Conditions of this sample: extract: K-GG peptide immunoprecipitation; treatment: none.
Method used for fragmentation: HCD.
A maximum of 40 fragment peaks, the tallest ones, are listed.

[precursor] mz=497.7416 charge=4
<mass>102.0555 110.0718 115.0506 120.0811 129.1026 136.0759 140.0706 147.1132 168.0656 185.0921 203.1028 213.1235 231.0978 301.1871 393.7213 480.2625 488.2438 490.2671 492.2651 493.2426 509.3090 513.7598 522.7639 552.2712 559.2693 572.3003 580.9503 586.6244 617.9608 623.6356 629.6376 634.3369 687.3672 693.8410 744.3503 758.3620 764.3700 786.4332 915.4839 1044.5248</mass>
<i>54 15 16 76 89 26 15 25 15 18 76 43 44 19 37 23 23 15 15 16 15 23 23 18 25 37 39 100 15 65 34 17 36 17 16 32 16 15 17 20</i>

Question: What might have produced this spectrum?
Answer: TENKENEVEEVKEEGPK
Estimated confidence: secure, 99%

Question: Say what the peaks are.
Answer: 102.0555 = E immonium, 129.1026 = y1-H2O, 147.1132 = y1, 203.1028 = a2, 231.0978 = b2, 301.1871 = y3, 393.7213 = y7++, 493.2426 = prec-H2O++++, 513.7598 = y9-H2O++, 522.7639 = y9++, 559.2693 = y5, 572.3003 = y10++, 586.6244 = y15+++, 629.6376 = y16+++, 687.3672 = y6, 693.8410 = y12++, 758.3620 = y13++, 786.4332 = y7, 915.4839 = y8, 1044.5248 = y9

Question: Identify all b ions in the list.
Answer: b2.